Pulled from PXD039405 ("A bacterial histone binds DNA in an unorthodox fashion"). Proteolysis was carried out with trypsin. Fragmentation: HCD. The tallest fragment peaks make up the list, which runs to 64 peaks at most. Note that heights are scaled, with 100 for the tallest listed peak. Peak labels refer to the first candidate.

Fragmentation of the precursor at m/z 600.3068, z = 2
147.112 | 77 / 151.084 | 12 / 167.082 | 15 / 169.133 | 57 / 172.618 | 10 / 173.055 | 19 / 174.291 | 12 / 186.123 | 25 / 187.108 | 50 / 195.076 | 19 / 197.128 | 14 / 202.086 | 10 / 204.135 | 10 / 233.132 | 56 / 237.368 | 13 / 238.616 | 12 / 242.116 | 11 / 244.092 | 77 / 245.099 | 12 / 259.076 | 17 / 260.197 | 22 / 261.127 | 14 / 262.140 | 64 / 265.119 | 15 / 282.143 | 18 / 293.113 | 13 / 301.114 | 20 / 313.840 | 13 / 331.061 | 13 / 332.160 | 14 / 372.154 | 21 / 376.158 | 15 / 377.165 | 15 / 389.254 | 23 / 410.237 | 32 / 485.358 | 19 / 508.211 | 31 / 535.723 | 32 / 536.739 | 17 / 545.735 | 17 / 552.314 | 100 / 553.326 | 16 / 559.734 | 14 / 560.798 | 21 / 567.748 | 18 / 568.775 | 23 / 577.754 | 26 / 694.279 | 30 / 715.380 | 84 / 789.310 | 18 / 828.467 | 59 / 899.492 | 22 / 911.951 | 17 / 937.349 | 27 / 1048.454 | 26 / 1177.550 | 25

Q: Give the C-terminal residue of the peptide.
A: Lysine (K)

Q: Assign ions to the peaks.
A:
552.314	y4+
715.380	y5+
147.112	y1+
244.092	b3+
828.467	y6+
187.108	y2-NH3+
186.123	y2-H2O+
389.254	y3+
899.492	y7+
372.154	b5+
301.114	b4+
204.135	y2+

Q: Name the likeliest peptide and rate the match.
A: GADGALYYK(cam)GK
Confidence: 85%
Close rivals: GADGALYYKGK(cam) (5%)
The fragments leave the site open.

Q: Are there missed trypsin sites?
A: The peptide contains none.